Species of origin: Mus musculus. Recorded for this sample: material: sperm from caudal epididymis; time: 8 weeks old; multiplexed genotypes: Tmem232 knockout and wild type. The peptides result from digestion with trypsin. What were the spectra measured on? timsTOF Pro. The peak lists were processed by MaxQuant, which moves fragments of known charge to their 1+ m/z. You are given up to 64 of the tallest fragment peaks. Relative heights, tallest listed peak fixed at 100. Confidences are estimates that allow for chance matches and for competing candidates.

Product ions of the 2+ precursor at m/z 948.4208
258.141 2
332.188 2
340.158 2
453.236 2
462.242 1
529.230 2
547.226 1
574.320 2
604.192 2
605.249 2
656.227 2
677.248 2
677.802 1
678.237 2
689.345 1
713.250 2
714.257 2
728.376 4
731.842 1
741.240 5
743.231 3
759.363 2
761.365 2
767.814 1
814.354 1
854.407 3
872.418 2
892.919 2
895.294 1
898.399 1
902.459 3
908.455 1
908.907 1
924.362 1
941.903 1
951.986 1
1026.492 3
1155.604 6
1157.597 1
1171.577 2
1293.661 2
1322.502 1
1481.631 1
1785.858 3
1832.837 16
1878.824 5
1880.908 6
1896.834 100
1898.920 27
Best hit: C(+39.99)M(+15.99)AQNHPGVNVDELGQK
Chance of being right: 0.35
Alternatives: something unlisted, probability 0.65
Precursor neutral mass: 1894.827 Da
Peak labels: 1155.60 y11; 741.24 b6; 902.46 y8; 759.36 y14-NH3^2; 332.19 y3; 574.32 y5; 713.25 a6; 677.25 b6-CH4SO; 258.14 y2-NH3; 604.19 b5; 689.35 y6; 1322.50 b12